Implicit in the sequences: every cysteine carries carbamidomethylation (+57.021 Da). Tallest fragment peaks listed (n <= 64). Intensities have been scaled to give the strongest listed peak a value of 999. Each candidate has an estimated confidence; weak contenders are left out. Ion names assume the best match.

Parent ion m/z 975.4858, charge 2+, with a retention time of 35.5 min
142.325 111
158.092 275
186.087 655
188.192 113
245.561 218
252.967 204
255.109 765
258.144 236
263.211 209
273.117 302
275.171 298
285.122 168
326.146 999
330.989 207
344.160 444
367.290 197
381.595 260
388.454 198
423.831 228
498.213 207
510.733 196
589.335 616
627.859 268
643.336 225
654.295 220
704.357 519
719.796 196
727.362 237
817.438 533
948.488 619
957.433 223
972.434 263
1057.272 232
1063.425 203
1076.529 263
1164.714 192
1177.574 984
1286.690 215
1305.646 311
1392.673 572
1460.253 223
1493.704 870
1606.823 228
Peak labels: 275.171 y2 | 589.335 y5 | 704.357 y6 | 817.438 y7 | 948.488 y8 | 1076.529 y9 | 1177.574 y10 | 1305.646 y11 | 1392.673 y12 | 1493.704 y13 | 1606.823 y14 | 186.087 b2 | 273.117 b3 | 344.160 b4 | 258.144 y2-NH3 | 255.109 b3-H2O | 326.146 b4-H2O | 158.092 a2
Best candidate: NASALTSQTQMLDSNLQK, confident
Mass error: +2.4 ppm
Measured neutral mass: 1948.957 Da

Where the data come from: Experimental condition: run type: standard. Ions fragmented via HCD. Origin: chemical peptide synthesis.